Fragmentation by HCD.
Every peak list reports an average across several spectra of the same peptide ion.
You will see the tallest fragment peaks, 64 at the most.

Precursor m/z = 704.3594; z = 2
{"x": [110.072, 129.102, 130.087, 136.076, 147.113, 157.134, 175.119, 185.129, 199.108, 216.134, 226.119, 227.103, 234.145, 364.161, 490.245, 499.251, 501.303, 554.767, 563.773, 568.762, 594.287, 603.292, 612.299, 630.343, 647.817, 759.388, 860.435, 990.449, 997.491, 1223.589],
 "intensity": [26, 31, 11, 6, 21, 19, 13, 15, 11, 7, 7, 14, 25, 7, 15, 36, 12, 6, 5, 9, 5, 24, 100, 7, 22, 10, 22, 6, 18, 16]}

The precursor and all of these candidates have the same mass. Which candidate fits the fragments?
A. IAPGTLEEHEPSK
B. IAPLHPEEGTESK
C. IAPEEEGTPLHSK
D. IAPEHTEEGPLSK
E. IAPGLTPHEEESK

IAPEHTEEGPLSK, choice D.

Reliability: confident
Fragment annotation:
mz,ion
110.072,immonium H
129.102,y1-18
130.087,y1-17
147.113,y1
157.134,a2
185.129,b2
199.108,PE-28 internal
216.134,y2-18
227.103,PE internal
234.145,y2
364.161,PEH internal
490.245,y9-18^2
499.251,y9^2
501.303,y5
554.767,y10-18^2
563.773,y10^2
603.292,y11-18^2
612.299,y11^2
630.343,y6
647.817,y12^2
759.388,y7
860.435,y8
997.491,y9
1223.589,y11